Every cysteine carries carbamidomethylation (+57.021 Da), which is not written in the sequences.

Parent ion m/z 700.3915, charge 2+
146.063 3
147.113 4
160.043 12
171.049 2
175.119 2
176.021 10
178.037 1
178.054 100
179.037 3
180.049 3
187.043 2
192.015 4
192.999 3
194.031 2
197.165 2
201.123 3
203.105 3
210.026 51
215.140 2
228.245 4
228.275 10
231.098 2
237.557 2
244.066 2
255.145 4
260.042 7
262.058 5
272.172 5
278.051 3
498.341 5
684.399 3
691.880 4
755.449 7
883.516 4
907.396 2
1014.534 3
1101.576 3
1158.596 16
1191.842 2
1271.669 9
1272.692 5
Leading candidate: KLGSMQAADIIPR
Reliability: confident
Other contenders: none close
Formula: C60H106N18O18S
Mass error: +2.2 ppm
Explained intensity: 20%
Measured neutral mass: 1398.768 Da
Residues whose order the peaks leave open: A8-D9
Explained peaks:
y11	1158.596
y12	1271.669
y7	755.449
y4	498.341
y2	272.172
y8	883.516
y2-NH3	255.145
precursor-NH3(2+)	691.880
y9	1014.534
y6	684.399
y10	1101.576
y1	175.119

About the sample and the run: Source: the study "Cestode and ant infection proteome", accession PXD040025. Sample from Temnothorax nylanderi. Protease for the digest: trypsin. Mass spectrometer Q Exactive HF, fragmentation HCD.